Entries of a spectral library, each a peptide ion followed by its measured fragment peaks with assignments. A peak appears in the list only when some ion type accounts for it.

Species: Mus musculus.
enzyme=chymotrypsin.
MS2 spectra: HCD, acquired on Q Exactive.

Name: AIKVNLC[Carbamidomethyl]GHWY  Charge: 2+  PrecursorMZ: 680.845
136.075 15 imm Y
157.133 86 a2
159.091 100 imm W
185.128 12 b2
195.088 13 int. GH
368.161 32 y2
412.292 63 b4
497.269 33 b9^2+
505.219 26 y3
562.239 23 y4
588.785 72 y9^2+
722.274 31 y5
835.349 13 y6
949.400 80 y7
993.529 57 b9
1048.470 72 y8
1176.564 51 y9
Probability: 99%

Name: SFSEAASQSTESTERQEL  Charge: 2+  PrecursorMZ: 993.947
207.112 32 a2
217.081 17 int. SE
235.107 25 b2
270.108 8 int. SEA-18
288.118 36 int. SEA
304.129 16 b3-18
322.139 13 b3
359.155 11 int. SEAA
433.171 21 b4-18
451.183 8 b4
504.208 30 b5-18
522.219 15 b5
545.304 26 y4
575.245 21 b6-18
593.256 14 b6
662.276 9 b7-18
674.347 14 y5
775.395 18 y6
862.425 46 y7
991.468 26 y8
1092.514 39 y9
1179.547 83 y10
1290.584 16 y11-17
1307.606 37 y11
1376.628 11 y12-18
1377.620 14 y12-17
1394.639 100 y12
1448.661 10 y13-17
1465.674 60 y13
1536.712 30 y14
1752.786 8 y16
Probability: 99%

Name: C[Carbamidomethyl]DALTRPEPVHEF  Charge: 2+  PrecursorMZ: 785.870
166.086 5 y1
239.113 4 int. HE-28
249.098 5 int. HE-18
267.109 23 int. HE
276.065 12 b2
277.117 17 y2-18
347.102 21 b3
432.188 41 y3
520.746 5 b9^2+
556.282 4 y9^2+
628.312 15 y5
638.809 41 b11^2+
648.343 12 y11^2+
689.335 10 a6
694.319 4 b12-18^2+
703.330 40 b12^2+
717.335 11 b6
776.861 10 p-18^2+
777.367 14 p-18^2+ isotope
854.406 6 y7
915.441 4 a8
943.428 32 b8
1040.483 4 b9
1111.556 52 y9
1139.551 100 b10
1224.637 5 y10
1276.611 10 b11
Probability: 99%